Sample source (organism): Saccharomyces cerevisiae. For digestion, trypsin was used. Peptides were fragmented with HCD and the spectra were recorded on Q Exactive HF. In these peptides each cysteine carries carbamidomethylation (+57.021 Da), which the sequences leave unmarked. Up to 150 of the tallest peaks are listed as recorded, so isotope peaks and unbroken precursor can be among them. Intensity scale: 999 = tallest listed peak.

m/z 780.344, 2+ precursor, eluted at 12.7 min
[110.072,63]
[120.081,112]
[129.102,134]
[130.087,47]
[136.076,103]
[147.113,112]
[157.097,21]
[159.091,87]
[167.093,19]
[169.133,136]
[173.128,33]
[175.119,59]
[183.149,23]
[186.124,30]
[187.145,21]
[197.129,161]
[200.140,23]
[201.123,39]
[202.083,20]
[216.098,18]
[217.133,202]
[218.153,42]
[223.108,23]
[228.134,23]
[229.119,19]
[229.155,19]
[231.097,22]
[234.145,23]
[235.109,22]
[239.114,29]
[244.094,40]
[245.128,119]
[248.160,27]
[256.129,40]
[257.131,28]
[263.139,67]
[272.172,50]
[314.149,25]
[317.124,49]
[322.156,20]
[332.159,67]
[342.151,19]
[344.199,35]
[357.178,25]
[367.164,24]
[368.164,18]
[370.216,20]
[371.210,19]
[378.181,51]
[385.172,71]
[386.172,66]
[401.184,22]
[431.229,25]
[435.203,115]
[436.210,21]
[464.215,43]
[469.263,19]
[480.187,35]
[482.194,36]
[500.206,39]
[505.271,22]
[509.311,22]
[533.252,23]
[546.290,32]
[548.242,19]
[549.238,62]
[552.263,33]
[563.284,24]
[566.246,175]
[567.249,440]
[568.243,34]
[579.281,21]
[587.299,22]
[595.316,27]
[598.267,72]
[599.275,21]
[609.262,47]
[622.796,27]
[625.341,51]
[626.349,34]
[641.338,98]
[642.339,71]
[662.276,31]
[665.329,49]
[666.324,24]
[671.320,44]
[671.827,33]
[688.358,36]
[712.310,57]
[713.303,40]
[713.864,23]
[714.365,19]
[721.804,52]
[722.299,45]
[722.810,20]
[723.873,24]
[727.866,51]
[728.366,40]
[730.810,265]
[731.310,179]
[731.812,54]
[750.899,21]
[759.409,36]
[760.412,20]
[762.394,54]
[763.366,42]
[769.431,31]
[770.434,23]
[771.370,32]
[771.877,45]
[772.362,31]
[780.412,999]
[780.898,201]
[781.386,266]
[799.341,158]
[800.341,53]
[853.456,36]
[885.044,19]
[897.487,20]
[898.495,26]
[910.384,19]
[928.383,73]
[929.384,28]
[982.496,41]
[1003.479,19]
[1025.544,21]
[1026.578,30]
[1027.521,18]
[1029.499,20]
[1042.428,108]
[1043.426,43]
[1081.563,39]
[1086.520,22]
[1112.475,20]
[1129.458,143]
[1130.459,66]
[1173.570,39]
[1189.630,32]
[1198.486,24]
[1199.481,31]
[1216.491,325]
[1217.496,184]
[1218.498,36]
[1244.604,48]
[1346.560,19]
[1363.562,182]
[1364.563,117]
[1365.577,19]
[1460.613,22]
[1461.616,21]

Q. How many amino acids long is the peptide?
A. It has 14 residues.

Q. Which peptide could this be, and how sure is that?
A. VPFSSNESNYGCAK (0.99)

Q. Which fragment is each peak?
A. Imm-F 120.081, y1-H2O 129.102, y1-NH3 130.087, Imm-Y 136.076, y1 147.113, a2 169.133, b2 197.129, y2-H2O 200.140, y2-NH3 201.123, int(SN) 202.083, int(NE-CO) 216.098, int(PF-CO) 217.133, y2 218.153, int(FS) 235.109, int(NE) 244.094, int(PF) 245.128, int(PFS-H2O) 314.149, int(PFS) 332.159, b3 344.199, y3 378.181, b4 431.229, y4 435.203, y4 M+1 436.210, y5 598.267, y5 M+1 599.275, int(PFSSNE) 662.276, y6 712.310, y13-H2O++ 721.804, y13-H2O++ M+1 722.299, y13++ 730.810, y13++ M+1 731.310, y13++ M+2 731.812, y7 799.341, y7 M+1 800.341, y8 928.383, y8 M+1 929.384, y9 1042.428, y9 M+1 1043.426, y10 1129.458, y10 M+1 1130.459, y11-H2O 1198.486, y11-H2O M+1 1199.481, y11 1216.491, y11 M+1 1217.496, y11 M+2 1218.498, y12 1363.562, y12 M+1 1364.563, y12 M+2 1365.577, y13 1460.613, y13 M+1 1461.616